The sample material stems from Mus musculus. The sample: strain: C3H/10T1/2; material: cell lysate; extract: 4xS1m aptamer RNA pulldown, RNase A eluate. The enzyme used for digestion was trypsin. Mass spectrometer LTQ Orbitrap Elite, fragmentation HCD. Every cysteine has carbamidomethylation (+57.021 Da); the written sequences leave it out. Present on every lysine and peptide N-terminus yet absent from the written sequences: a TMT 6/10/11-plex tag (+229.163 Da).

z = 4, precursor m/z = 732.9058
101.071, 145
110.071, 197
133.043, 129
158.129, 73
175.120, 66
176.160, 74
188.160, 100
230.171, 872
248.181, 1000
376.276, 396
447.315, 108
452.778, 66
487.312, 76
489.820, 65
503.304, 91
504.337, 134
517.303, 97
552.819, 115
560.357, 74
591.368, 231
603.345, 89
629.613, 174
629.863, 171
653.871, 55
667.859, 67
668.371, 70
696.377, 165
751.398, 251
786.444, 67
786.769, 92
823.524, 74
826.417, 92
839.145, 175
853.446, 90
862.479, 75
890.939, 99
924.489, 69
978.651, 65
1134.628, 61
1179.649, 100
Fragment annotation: y1 +K (376.28), y2 +A (447.32), y5 +SSK (978.65), y5++ (489.82), y12++ (862.48), b4++ (452.78), b5++ +E (517.30), b6++ +A (552.82), b7++ +T (603.35), b8++ +E (667.86), b9++ +G (696.38), b11++ +ME (826.42), b12++ +E (890.94), tag ion (230.17)
Hits:
#1 SKTEEATEGMEEAVSSKAK - near certain, 99%
Formula: C113[13C]16H218N26[15N]4O43S
Calculated mass: 2927.5933 Da
Precursor mass error: +0.3 ppm
Explained intensity: 38%
Backbone bonds with an ion: 11 of 18
Source protein: Nucleolar RNA helicase 2 (Ddx21, Q9JIK5)
Position in protein: 38-56
Order taken from the database: S1-E4, M10-E11, A13-V14, S15-K17